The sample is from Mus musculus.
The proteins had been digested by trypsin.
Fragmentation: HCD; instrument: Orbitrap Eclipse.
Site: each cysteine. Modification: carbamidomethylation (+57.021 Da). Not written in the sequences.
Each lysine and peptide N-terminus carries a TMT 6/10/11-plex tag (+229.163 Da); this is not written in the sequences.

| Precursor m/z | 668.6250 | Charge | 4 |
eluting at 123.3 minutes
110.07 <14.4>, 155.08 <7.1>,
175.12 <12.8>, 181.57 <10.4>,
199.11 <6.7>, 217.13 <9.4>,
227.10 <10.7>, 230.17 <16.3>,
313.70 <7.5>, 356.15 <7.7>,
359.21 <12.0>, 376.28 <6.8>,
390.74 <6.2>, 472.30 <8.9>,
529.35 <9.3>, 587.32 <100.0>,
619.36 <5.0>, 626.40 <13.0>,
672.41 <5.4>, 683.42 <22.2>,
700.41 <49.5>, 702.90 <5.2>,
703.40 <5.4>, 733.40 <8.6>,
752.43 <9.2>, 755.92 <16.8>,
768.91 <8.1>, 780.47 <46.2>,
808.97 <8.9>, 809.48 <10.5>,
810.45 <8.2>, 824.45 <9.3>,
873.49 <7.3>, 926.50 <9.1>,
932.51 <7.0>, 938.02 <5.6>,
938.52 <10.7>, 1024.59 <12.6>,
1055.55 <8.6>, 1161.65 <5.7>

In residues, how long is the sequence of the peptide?
Residue count: 22.

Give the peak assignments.
y1 +R 175.12, y5 529.35, y6 +P 626.40, y6++ 313.70, y7 +G 683.42, y8 +P 780.47, y8++ 390.74, y10 +PF 1024.59, y11 +H 1161.65, y13++ +SR 702.90, y14++ +V 752.43, y15++ +L 808.97, y16++ +E 873.49, y17++ +E 938.02, b1 +E 359.21, b2 +L 472.30, b3 +D 587.32, b4 +L 700.41, b6 +PE 926.50, b7 +E 1055.55, b11++ 755.92, b12++ +H 824.45, a4 672.41, int(PG) 155.08, int(PE-CO) 199.11, int(PE) 227.10, int(PEE) 356.15, imm. H 110.07, whole tag 230.17, y13++ 13C 703.40, y15++ 13C 809.48, y17++ 13C 938.52

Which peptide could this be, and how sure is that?
1) ELDLPEELVSRHPFPGPGLAIR, secure, 99%

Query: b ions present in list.
b1, b2, b3, b4, b6, b7, b11 and b12.

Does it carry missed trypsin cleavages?
Total missed: 1 (after R11).